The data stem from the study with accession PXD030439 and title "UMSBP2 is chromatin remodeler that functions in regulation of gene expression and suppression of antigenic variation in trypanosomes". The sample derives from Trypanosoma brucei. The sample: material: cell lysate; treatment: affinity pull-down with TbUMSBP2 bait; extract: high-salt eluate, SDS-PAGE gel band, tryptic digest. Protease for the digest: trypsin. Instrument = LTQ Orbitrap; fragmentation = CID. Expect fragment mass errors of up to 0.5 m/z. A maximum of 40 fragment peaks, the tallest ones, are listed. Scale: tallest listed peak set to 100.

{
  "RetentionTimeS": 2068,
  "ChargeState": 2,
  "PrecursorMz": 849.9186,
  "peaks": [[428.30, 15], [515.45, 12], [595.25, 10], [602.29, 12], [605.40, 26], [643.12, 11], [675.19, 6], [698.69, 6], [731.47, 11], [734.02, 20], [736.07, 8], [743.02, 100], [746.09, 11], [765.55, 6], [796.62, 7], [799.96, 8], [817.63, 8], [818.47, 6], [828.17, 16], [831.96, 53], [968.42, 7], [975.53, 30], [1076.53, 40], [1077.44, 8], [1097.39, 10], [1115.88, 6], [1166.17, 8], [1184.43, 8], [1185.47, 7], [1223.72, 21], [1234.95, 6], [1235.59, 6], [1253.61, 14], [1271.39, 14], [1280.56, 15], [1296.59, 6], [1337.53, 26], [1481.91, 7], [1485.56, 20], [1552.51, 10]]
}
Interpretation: TIFGGFTEDESSPLAK - firm
Formula: C76H115N17O27 | Calculated monoisotopic mass: 1697.8148 Da | Mass error: +4.6 ppm | Share of listed intensity explained: 68% | Bond coverage: 12 of 15 | Protein's organism: Trypanosoma brucei | Residues the ladder does not order: T1-I2, E8-D9, P13-L14
Peak annotations: 428.30 [y4], 515.45 [y5], 602.29 [y6], 731.47 [y7], 975.53 [y9], 1076.53 [y10], 1223.72 [y11], 1280.56 [y12], 1337.53 [y13], 743.02 [y14 2+], 968.42 [b9], 1097.39 [b10], 1184.43 [b11], 1271.39 [b12], 1481.91 [b14], 1552.51 [b15], 734.02 [y14-H2O 2+], 605.40 [b6-H2O], 1253.61 [b12-H2O], 595.25 [a6], 1077.44 [y10 isotope], 1185.47 [b11 isotope]